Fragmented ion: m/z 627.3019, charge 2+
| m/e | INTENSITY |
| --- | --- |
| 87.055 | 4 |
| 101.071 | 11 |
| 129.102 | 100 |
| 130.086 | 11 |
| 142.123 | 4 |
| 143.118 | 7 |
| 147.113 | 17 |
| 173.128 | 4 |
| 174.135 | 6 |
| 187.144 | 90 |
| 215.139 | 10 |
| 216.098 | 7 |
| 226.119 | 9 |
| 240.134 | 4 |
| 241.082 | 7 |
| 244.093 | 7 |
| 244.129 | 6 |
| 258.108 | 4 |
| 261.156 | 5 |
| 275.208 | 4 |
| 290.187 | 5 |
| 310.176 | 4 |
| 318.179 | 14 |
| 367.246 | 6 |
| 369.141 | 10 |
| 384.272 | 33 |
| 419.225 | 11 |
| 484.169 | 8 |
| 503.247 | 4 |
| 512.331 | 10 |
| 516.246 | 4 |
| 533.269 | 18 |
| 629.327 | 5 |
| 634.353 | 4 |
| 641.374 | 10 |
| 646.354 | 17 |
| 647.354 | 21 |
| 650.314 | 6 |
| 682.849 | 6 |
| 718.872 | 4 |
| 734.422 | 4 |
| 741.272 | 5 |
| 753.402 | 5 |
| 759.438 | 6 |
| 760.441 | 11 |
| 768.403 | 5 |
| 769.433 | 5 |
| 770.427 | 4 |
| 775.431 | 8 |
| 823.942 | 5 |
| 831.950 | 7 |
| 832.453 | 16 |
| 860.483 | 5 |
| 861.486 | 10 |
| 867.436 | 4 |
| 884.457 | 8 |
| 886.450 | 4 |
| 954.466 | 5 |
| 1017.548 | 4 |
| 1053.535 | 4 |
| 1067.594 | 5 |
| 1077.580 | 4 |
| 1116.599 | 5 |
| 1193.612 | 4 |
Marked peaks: none made
Peptide call: no confident match

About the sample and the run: The sample was prepared from Borreliella burgdorferi. Sample conditions: run type: fraction series; strain: B31-5A4; extract: total proteome, high pH reversed-phase fractionation; fraction: fraction 5.